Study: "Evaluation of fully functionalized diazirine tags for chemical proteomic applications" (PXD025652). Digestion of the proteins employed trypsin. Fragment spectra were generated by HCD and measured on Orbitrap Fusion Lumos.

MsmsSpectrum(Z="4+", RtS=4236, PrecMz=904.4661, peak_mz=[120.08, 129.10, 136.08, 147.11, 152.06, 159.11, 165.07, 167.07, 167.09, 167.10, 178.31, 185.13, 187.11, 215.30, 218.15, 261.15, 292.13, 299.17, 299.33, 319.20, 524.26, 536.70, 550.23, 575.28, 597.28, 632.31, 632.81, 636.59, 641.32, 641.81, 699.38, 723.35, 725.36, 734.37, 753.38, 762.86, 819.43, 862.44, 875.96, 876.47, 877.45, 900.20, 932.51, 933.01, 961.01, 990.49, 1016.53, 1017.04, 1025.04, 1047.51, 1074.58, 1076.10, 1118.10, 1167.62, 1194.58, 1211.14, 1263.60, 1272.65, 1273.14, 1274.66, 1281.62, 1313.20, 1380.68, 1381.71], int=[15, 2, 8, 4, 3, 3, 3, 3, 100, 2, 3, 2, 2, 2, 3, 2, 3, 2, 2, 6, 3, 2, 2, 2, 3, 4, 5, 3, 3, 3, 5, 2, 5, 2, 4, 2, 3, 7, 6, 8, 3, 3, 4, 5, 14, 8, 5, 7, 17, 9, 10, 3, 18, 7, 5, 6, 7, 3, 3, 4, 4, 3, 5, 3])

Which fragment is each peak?
147.11 is y1+, 218.15 is y2+, 319.20 is y3+, 597.28 is y5+, 753.38 is y7+, 762.86 is y13++, 819.43 is y14++, 875.96 is y15++, 932.51 is y16++, 961.01 is y17++, 1025.04 is y18++, 1074.58 is y19++, 1118.10 is y20++, 1167.62 is y21++, 1211.14 is y22++, 1313.20 is y24++, 699.38 is b7+, 862.44 is b8+, 990.49 is b9+, 1047.51 is b10+, 524.26 is b10++, 1194.58 is b11+, 1281.62 is b12+, 641.32 is b12++, 1380.68 is b13+, 734.37 is b14++, 129.10 is y1-H2O+, 1016.53 is y18-NH3++, 1263.60 is b12-H2O+, 632.31 is b12-H2O++, 632.81 is b12-NH3++, 725.36 is b14-H2O++, 900.20 is parent-NH3++++, 159.11 is internal-SV-CO, 187.11 is internal-SV, 292.13 is internal-YQ, 299.17 is internal-QGI, 120.08 is imm. F, 136.08 is imm. Y, 876.47 is y15++ isotope, 933.01 is y16++ isotope, 1017.04 is y18-NH3++ isotope

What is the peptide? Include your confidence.
1) SDGIRGLYQGFSVSVQGIIIYRAAYFGVYDTAK: near certain

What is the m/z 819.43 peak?
At m/z 819.43: y14++, corresponding to the last 14 residues (IYRAAYFGVYDTAK), charge 2+.

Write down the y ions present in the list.
y1, y2, y3, y5, y7, y13, y14, y15, y16, y17, y18, y19, y20, y21, y22 and y24.